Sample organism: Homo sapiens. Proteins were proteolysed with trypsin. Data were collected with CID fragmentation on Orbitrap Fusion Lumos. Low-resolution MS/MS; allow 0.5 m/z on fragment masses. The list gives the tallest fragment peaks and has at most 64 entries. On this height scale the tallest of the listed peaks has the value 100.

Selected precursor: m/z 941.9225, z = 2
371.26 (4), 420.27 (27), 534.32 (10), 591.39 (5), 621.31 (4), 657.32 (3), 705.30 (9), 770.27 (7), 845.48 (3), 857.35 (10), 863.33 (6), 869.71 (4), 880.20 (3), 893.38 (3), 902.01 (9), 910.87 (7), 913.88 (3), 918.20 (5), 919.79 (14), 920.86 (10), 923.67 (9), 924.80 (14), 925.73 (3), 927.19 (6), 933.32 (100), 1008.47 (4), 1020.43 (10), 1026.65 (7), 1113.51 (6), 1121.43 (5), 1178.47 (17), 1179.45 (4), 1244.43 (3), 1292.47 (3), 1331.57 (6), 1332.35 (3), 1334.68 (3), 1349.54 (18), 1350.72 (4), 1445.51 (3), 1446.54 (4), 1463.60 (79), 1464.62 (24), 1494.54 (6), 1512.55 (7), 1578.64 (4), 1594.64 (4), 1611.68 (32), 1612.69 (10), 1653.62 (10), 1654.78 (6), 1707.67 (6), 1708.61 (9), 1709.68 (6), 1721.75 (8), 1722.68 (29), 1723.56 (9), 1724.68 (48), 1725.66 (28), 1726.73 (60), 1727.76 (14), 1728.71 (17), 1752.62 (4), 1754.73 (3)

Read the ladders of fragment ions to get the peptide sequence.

At charge 2+, a precursor m/z of 941.9225 gives a neutral mass of 1881.830 Da.

y ions in order from the C-terminus, measured from water plus a proton (19.018):
y(n) 371.26: +352.24 = unidentified residues
y(n) 621.31: +250.05 = perhaps C(+45.99) + T, or H + L/I, or S + Y (order unknown)
y(n) 770.27: +148.96 = C(+45.99)
y(n) 857.35: +87.08 = S
y(n) 1020.43: +163.08 = Y
y(n) 1121.43: +101.00 = T
y(n) 1178.47: +57.04 = G
y(n) 1292.47: +114.00 = N
y(n) 1463.60: +171.13 = perhaps G + N (order unknown)
From: last y ion; to: whole peptide (MH+); difference: 419.24 = D with the terminal +304.21

Reading the b ions from the N-terminus, with a proton (1.007) as the start:
b1 420.27: +419.26 = D with the terminal +304.21
b3 591.39: +171.12 = perhaps G + N (order unknown)
b4 705.30: +113.91 = N
b6 863.33: +158.03 = perhaps A + S, or G + T (order unknown)
b8 1113.51: +250.18 = perhaps C(+45.99) + T, or H + L/I, or S + Y (order unknown)
b(n) 1512.55: +399.04 = unidentified residues
b(n) 1611.68: +99.13 = V
b(n) 1708.61: +96.93 = P
Remainder from the last b ion to MH+ minus water: 156.22 = R

Sequence with mass gaps: (+304.21)-D[gap 171.12]NGTYSC(+45.99)[gap 250.05]VPR.

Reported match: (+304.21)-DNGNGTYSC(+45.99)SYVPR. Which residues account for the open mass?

171.12 Da is NG, whose residues add up to 171.064.
250.05 Da is SY, whose residues add up to 250.095.
Total: 1881.831 Da calculated, 1881.830 Da from the precursor.

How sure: 99%
Matched peaks: 371.26 -> y3 +VPR, 621.31 -> y5 +SY, 770.27 -> y6 +C(+45.99), 857.35 -> y7 +S, 1020.43 -> y8 +Y, 1121.43 -> y9 +T, 1178.47 -> y10 +G, 1292.47 -> y11 +N, 1463.60 -> y13 +NG, 420.27 -> b1 +(+304.21)-D, 591.39 -> b3 +NG, 705.30 -> b4 +N, 863.33 -> b6 +GT, 1113.51 -> b8 +YS, 1512.55 -> b11 +C(+45.99)SY, 1611.68 -> b12 +V, 1708.61 -> b13 +P, 1445.51 -> y13-18, 1446.54 -> y13-17, 845.48 -> b6-18, 1008.47 -> b7-18, 1244.43 -> b9-18, 1494.54 -> b11-18, 1594.64 -> b12-17, 534.32 -> y4 or b2, 1349.54 -> y12 or b10, 933.32 -> precursor-18^2, 1179.45 -> y10 13C, 1464.62 -> y13 13C, 1612.69 -> b12 13C, 1709.68 -> b13 13C